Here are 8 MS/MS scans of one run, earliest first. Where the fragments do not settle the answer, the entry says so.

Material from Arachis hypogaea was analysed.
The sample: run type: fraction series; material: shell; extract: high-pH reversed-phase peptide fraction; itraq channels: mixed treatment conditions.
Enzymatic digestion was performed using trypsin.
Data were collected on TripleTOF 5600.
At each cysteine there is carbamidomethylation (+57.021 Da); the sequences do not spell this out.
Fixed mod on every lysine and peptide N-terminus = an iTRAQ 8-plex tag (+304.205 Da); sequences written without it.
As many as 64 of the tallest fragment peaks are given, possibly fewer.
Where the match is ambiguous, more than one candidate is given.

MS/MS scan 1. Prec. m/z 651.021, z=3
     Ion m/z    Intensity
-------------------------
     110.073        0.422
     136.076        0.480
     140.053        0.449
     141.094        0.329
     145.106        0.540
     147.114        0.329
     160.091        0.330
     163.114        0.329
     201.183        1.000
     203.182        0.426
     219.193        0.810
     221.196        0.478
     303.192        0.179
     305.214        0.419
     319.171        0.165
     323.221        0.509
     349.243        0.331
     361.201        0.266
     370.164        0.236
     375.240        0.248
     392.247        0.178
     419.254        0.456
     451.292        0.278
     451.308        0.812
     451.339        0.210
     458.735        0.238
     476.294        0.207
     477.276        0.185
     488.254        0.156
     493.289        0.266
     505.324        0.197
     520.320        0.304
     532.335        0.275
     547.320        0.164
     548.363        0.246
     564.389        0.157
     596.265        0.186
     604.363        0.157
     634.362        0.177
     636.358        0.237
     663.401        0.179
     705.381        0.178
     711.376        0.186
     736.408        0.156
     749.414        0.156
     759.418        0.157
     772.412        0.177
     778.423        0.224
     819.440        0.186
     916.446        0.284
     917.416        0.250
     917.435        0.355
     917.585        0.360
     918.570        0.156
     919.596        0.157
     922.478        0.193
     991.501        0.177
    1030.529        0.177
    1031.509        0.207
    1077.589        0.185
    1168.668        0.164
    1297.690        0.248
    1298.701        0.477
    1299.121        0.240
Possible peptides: unknown

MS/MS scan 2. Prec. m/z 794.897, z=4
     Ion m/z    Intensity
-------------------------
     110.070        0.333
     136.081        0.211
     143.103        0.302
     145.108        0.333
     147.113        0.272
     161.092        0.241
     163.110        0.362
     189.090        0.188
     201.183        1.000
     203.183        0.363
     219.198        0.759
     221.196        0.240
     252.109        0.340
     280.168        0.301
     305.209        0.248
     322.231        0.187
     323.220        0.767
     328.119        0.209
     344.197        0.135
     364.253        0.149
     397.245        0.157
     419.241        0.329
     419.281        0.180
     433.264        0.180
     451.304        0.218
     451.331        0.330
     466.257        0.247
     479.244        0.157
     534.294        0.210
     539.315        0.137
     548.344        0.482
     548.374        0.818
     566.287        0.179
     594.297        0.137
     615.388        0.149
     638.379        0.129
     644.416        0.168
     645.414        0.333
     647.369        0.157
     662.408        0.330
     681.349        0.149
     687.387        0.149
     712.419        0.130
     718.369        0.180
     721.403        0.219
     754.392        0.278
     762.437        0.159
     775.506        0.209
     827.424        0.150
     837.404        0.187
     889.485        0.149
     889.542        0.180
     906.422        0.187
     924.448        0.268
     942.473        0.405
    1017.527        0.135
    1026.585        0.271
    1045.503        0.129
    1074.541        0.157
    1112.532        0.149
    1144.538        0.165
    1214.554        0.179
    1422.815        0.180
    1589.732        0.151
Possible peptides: not identified

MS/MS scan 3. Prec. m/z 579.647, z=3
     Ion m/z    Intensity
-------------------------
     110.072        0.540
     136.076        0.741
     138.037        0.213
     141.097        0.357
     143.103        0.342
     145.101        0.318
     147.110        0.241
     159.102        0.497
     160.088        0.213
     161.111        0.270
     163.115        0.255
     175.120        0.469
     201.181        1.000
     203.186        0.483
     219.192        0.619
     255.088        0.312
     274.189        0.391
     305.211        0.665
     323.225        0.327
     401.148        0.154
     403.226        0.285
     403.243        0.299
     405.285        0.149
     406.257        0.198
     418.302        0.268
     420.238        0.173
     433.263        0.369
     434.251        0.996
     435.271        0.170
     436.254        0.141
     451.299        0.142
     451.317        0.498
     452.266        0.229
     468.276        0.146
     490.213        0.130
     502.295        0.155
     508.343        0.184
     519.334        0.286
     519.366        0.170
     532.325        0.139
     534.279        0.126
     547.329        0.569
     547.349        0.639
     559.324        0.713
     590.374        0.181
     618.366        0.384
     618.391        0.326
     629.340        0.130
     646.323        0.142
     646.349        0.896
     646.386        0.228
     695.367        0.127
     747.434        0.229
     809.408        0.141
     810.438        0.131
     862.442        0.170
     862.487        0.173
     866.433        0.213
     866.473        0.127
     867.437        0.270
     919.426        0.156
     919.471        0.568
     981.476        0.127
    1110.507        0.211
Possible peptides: unidentified

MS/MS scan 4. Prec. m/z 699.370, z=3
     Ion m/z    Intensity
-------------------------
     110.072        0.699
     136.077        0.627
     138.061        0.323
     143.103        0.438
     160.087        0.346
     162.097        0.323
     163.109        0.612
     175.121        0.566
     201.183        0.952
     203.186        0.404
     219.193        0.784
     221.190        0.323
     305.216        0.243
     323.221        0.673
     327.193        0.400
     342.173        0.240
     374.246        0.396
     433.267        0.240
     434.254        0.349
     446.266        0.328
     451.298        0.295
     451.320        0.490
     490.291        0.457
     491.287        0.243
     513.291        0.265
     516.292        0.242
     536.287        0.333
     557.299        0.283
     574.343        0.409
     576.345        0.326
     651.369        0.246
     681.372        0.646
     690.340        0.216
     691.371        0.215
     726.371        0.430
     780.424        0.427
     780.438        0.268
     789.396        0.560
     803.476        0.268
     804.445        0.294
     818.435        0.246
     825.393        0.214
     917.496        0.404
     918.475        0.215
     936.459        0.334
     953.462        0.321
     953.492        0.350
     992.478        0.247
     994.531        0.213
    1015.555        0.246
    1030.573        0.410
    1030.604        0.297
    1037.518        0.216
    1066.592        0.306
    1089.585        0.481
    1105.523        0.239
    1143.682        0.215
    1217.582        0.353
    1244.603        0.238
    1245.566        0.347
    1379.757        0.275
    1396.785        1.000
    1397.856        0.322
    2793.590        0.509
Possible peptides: {"EQQIGGIIQVGAHGTGAR": 0.40, "anything else": 0.60}
What each peak is:
imm. H	110.072
y1	175.121
cleaved tag	305.216
b1	434.254
y8	726.371
b4	803.476
b6	917.496
y10-NH3	936.459
y10	953.492
b7	1030.573
y11	1066.592
b8	1143.682

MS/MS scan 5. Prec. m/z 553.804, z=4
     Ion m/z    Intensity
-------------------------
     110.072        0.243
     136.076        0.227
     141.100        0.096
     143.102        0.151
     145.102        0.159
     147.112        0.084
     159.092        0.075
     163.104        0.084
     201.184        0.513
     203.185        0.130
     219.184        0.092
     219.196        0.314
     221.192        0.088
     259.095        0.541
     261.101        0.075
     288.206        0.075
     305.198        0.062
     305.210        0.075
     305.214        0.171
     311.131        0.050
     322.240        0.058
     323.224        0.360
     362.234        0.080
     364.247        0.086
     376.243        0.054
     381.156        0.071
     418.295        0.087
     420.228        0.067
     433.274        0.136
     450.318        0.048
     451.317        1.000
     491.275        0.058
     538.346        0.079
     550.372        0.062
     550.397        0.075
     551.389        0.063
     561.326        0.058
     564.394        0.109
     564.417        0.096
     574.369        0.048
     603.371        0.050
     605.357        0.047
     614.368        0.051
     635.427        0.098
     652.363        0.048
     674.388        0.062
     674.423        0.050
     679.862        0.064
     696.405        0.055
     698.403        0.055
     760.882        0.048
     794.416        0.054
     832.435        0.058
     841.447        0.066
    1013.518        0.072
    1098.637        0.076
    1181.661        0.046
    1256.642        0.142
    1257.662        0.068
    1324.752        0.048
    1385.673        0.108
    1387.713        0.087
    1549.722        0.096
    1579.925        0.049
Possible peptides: {"QIGAICGHTVYAVSK": 0.30, "GALGGTCLNVGCIPSK": 0.10, "anything else": 0.60}
What each peak is, taking the likeliest candidate:
imm. H	110.072
imm. Y	136.076
cleaved tag	305.214
b1	433.274
y1	451.317
y2	538.346
b3	603.371
b4	674.423

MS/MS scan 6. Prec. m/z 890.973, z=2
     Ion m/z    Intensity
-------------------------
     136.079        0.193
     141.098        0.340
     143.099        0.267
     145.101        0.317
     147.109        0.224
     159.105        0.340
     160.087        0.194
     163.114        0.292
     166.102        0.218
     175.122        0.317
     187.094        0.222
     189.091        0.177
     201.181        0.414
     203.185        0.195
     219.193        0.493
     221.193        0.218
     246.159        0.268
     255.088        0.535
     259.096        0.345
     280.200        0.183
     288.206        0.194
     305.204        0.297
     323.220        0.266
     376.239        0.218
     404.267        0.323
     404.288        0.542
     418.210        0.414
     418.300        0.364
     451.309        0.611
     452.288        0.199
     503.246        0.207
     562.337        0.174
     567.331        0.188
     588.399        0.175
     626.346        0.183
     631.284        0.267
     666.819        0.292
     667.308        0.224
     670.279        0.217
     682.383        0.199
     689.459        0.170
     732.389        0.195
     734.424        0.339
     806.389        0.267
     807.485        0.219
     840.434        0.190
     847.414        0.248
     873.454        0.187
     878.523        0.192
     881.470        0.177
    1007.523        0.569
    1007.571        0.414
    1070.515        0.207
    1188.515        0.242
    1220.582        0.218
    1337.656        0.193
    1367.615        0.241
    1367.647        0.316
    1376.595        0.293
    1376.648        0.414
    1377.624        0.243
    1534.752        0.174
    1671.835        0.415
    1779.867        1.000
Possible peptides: no reliable match

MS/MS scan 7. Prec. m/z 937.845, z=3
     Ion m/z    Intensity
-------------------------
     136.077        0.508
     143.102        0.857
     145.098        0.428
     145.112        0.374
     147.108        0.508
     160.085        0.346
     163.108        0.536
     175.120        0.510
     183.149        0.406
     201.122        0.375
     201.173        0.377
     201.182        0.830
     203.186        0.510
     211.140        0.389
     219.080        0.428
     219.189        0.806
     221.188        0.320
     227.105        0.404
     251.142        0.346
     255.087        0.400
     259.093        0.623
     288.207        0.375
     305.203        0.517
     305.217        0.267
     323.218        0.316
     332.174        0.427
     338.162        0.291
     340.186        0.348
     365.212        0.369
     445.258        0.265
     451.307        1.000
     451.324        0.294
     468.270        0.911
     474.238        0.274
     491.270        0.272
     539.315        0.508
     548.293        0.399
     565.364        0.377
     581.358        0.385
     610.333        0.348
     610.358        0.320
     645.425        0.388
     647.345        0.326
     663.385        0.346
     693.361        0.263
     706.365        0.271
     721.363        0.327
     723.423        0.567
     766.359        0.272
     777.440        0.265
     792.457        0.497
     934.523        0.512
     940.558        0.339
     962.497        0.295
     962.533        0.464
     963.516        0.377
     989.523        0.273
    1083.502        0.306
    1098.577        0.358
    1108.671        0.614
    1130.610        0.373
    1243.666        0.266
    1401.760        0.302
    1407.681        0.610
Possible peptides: {"EGETLQPALTGVIVFTSTPDK": 0.55, "anything else": 0.45}
What each peak is:
y1	451.324
b2	491.270
y3	663.385
a4	693.361
b4	721.363
y6-H2O	934.523
b6	962.497
b8	1130.610
b9	1243.666
b11	1401.760

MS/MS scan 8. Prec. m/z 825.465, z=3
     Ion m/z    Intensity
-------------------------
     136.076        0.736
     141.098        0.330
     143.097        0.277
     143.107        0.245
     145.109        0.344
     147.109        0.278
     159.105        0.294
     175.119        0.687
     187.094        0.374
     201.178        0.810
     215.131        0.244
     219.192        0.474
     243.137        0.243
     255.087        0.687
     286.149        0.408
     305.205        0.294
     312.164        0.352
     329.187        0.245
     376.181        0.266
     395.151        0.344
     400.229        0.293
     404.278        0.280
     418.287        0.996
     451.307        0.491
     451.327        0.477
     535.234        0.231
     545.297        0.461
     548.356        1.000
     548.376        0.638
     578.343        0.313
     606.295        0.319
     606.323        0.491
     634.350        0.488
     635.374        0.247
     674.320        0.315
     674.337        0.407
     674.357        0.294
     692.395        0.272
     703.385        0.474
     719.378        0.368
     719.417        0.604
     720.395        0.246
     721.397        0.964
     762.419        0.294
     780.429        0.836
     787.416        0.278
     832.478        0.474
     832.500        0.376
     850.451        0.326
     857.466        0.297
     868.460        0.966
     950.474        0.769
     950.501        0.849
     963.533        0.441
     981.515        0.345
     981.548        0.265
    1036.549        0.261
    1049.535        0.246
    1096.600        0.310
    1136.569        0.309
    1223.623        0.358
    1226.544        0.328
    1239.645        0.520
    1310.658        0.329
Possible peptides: {"SSVTTPSAFGAVASFLVPK": 0.35, "LRLPHSTVFRPPHHYRR picked at isotope +1": 0.05, "anything else": 0.60}
What each peak is, taking the likeliest candidate:
y1	451.327
y2	548.376
b3	578.343
b5-H2O	762.419
b5	780.429
b10	1239.645